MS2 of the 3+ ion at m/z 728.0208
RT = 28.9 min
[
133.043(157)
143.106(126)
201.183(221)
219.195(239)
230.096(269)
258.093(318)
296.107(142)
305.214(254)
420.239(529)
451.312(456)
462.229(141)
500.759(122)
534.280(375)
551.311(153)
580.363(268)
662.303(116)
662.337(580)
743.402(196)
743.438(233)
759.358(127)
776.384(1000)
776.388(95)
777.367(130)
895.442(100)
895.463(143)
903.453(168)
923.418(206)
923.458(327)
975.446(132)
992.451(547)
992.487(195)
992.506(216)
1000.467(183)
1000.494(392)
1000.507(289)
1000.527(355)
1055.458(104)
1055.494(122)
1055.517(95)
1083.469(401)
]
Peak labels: 133.043 C(cam) immonium, 230.096 int PC(+57.02)-CO, 258.093 int PC(+57.02), 305.214 intact tag, 420.239 b1, 451.312 y1, 500.759 y5++, 534.280 b2, 580.363 y2, 662.337 b3, 743.438 y3, 759.358 b4-NH3, 776.384 b4, 895.463 a5, 903.453 y4, 923.458 b5, 1000.507 y5, 1055.494 a6, 1083.469 b6
Candidate: (+304.21)-DNQNFC(+57.02)VPC(+57.02)YEK(+304.21)
Reliability: very strong
Precursor mass error: -1.8 ppm; Bonds covered: 11 of 11; Protein: LIM zinc-binding domain-containing protein (FHL2, A0ABI7W450); Species: Felis catus; Precursor neutral mass: 2181.041 Da

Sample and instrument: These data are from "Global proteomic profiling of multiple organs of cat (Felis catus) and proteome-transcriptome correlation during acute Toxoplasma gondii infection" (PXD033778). Species: Felis catus. Digested with trypsin. Note that the instrument was TripleTOF 5600.